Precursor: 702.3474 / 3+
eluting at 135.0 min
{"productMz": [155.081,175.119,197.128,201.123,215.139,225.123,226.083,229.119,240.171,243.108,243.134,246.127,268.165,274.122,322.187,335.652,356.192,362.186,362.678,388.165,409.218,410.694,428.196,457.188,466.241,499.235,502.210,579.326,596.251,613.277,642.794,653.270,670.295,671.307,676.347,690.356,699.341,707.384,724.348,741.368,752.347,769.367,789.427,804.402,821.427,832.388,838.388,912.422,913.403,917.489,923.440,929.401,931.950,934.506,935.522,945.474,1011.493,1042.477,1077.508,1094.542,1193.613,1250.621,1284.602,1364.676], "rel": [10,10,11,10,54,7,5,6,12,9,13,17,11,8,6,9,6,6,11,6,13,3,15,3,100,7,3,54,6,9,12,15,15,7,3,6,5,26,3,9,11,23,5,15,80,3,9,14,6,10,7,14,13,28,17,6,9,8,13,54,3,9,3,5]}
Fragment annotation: {"155.081": "int(PG)", "175.119": "y1", "215.139": "a2", "225.123": "b2-H2O", "243.108": "int(NQ)", "243.134": "b2", "246.127": "int(IC(+57.02)-CO)", "268.165": "int(IPG)", "274.122": "int(IC(+57.02))", "322.187": "y2", "356.192": "int(INQ)", "388.165": "int(C(+57.02)IN)", "409.218": "y3", "428.196": "int(PGIC(+57.02))", "466.241": "y4", "499.235": "int(PGIC(+57.02)A)", "579.326": "y5", "613.277": "int(PGIC(+57.02)AN)", "690.356": "y6-NH3", "707.384": "y6", "741.368": "b7", "804.402": "y7-NH3", "821.427": "y7", "912.422": "b9", "917.489": "y8-NH3", "923.440": "y17-NH3(2+)", "931.950": "y17(2+)", "934.506": "y8", "1011.493": "b10", "1077.508": "y9-NH3", "1094.542": "y9", "1193.613": "y10", "1250.621": "y11", "1284.602": "b12", "1364.676": "y12"}
Plausible peptides: {"EIPGIC(+57.02)ANGVC(+57.02)INQIGSFR": "99%"}
Modifications: carbamidomethylation on C6 and carbamidomethylation on C11 | Formula: C89H145N27O28S2 | Matched intensity: 73% | Protein: Fibrillin-2 (FBN2, P35556) | Taxon: Homo sapiens | Order not fixed by the main ion series: E1-I2, P3-A7

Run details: Species: Homo sapiens. Exosomes isolated from cell line culture supernatants, efficiently solubilized and digested; LC-MS/MS on a Q Exactive. Recorded for this sample: strain: OVCAR3; material: exosomes from cell culture; health: epithelial ovarian cancer; method: Q Exactive LC-MS/MS. The digesting enzyme was trypsin. Fragmentation was carried out by HCD.